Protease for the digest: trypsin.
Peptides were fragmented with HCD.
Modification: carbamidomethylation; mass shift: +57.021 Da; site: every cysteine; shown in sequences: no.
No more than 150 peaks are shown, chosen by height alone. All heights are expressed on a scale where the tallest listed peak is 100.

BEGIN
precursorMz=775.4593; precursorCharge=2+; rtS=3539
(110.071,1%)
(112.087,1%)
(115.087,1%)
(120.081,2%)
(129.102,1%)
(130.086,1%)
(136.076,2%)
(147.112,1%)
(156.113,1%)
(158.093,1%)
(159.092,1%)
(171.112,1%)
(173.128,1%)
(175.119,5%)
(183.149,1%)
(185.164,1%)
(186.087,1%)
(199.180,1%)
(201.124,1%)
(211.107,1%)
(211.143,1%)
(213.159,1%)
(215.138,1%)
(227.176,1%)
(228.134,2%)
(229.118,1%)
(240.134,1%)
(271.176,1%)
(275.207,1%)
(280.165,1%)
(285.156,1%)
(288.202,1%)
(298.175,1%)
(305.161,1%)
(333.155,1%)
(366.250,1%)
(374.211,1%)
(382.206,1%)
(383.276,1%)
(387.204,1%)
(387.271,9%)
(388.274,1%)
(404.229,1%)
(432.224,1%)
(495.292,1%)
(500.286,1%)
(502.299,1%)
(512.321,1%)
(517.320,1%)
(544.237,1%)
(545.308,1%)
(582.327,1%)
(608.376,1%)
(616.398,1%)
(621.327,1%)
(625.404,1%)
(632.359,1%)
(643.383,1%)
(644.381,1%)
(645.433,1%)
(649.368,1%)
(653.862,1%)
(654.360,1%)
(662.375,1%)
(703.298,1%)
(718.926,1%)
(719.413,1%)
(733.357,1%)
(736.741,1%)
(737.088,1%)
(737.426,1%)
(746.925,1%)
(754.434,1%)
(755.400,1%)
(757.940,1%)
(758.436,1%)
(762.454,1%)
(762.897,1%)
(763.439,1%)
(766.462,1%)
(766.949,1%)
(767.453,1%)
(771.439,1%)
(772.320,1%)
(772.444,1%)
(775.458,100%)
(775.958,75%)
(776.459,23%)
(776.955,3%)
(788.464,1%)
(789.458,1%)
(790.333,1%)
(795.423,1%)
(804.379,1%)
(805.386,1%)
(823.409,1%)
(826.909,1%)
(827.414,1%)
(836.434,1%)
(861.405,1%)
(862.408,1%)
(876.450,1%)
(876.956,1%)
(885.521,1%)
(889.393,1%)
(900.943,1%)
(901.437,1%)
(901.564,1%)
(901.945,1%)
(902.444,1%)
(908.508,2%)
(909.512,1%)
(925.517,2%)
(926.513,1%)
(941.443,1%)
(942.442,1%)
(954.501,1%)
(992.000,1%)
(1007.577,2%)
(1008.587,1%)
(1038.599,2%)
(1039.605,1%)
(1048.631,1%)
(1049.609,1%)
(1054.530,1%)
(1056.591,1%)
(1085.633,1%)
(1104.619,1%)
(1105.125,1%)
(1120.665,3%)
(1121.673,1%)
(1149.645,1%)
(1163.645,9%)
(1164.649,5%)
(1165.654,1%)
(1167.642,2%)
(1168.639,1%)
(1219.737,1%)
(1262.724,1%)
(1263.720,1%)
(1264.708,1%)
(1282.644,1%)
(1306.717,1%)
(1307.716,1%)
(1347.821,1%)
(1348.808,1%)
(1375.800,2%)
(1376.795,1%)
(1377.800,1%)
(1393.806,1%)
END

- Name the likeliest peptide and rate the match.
  LLRELYLFDVLR - 99%

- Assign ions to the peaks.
  y1 (175.119), y2 (288.202), y3 (387.271), y4 (502.299), y5 (649.368), y6 (762.454), y7 (925.517), y8 (1038.599), y9 (1167.642), y10^2 (662.375), b2 (227.176), b3 (383.276), b4 (512.321), b5 (625.404), b6 (788.464), b9 (1163.645), b9^2 (582.327), b10 (1262.724), b11 (1375.800), y1-NH3 (158.093), y2-NH3 (271.176), y10-NH3 (1306.717), y10-NH3^2 (653.862), b3-NH3 (366.250), b4-NH3 (495.292), b5-NH3 (608.376), b6-NH3 (771.439), a2 (199.180), parent-H2O^2 (766.462), parent-NH3^2 (766.949), parent^2 (775.458), int. VL-CO (185.164), int. VL (213.159), imm R-NH3 (112.087), imm F (120.081), imm Y (136.076), y3 13C (388.274), y10-NH3^2 13C (654.360), parent-NH3^2 13C (767.453), parent^2 13C (775.958), parent^2 13C2 (776.459), parent^2 13C3 (776.955), y7 13C (926.513), y8 13C (1039.605), b9 13C (1164.649), b9 13C2 (1165.654), y9 13C (1168.639), b10 13C (1263.720), y10-NH3 13C (1307.716), b11 13C (1376.795), b11 13C2 (1377.800)

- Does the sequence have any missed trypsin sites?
  The missed-cleavage count is 1, with no cut after R3.

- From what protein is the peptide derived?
  Asparagine synthetase [glutamine-hydrolyzing] (ASNS, P08243), residues 393 to 404.

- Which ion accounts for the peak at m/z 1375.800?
  The m/z 1375.800 peak is b11, meaning the first 11 residues (LLRELYLFDVL), charge 1+.